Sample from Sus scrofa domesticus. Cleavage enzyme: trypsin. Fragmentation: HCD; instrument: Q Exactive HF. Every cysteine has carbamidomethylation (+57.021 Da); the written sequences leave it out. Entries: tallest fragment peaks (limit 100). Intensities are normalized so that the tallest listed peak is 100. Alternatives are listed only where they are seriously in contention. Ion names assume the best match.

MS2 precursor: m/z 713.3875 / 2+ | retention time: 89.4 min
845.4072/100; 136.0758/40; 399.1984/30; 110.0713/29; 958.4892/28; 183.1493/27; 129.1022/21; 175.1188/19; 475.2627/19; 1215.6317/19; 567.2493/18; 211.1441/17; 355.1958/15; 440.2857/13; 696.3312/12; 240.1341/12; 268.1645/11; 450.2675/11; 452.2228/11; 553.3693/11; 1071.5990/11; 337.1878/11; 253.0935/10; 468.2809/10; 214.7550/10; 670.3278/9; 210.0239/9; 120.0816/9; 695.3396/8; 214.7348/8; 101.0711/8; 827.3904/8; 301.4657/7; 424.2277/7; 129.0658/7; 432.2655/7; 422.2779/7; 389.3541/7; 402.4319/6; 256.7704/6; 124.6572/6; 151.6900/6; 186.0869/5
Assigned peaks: [(175.12, "y_1"), (475.26, "y_4"), (845.41, "y_8"), (958.49, "y_9"), (1215.63, "y_12"), (211.14, "b_2"), (268.16, "b_3"), (355.20, "b_4"), (468.28, "b_5"), (827.39, "y_8-H2O"), (337.19, "b_4-H2O"), (450.27, "b_5-H2O"), (183.15, "a_2"), (440.29, "a_5"), (101.07, "Imm-Q")]
Suggested sequence: PLGSLLPTGDTQAR
Est. probability: 0.50
Close rivals: PLGSILPTGDTQAR (0.50)
Measured neutral mass: 1424.760 Da